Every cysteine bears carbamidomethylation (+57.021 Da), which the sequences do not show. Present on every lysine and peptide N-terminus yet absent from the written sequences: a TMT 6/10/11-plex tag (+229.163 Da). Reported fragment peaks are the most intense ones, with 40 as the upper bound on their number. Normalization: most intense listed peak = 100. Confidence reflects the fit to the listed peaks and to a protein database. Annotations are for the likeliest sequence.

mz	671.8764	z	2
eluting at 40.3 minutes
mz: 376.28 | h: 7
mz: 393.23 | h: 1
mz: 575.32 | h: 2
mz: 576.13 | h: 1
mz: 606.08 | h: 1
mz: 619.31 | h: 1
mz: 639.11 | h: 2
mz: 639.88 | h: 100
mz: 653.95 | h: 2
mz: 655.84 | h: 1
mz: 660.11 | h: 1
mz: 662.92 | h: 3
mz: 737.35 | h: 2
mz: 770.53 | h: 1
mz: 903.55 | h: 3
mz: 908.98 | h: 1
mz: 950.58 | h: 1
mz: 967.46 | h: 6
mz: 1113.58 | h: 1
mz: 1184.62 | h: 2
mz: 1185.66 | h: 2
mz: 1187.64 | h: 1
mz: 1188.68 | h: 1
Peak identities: 376.28 = y1 +K, 619.31 = y3 +QD, 967.46 = b6, 662.92 = parent-H2O(2+)
Matches:
* YAM[Oxidation]LQDK, high, 90%
Precursor mass error: +1.1 ppm
Explained intensity: 12%
Backbone bonds with an ion: 2 of 6
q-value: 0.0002
Protein: Death domain-associated protein 6 (DAXX, Q9UER7)
Location: 379-385
Order not fixed by the main ion series: Y1-L4, Q5-D6

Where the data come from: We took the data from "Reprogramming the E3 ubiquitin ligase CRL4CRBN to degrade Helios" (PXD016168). The specimen is from Homo sapiens. Recorded for this sample: run type: fraction series; strain: Jurkat; material: cells; health: T-cell acute lymphoblastic leukemia cell line; time: 4 hours; tmt channels: vehicle (DMSO) x3, ALV1 1 µM, ALV2 1 µM; fraction: 9. Enzymatic digestion was performed using trypsin. Fragmentation by CID; spectra measured on Orbitrap Fusion Lumos. Low-resolution MS/MS; allow 0.5 m/z on fragment masses.